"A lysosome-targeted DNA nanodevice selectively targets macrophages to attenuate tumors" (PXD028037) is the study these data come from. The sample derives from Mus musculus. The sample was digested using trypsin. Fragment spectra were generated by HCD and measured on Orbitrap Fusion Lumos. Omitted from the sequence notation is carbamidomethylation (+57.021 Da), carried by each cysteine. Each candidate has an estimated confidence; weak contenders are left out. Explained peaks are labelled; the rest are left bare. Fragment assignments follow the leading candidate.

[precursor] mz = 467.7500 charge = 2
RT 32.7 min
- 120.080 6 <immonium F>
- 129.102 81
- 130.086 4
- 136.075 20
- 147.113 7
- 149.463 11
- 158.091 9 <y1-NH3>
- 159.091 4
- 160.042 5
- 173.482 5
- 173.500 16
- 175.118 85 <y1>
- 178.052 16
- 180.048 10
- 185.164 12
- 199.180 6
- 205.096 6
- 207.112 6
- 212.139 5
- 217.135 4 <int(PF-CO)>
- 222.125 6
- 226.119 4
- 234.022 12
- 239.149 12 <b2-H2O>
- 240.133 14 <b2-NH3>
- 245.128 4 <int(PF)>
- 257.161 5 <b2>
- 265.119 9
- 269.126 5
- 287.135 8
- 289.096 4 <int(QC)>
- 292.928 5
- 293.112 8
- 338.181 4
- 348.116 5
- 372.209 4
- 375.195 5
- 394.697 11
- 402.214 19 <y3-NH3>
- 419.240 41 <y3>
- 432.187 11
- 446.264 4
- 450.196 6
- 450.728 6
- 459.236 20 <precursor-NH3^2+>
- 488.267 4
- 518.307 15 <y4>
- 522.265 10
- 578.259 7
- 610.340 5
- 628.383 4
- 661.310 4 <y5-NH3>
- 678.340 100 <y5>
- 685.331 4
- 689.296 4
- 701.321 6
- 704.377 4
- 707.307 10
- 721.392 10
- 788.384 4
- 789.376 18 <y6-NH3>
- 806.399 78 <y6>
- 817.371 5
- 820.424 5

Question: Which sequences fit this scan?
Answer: KQCVPFR
Reliability: very strong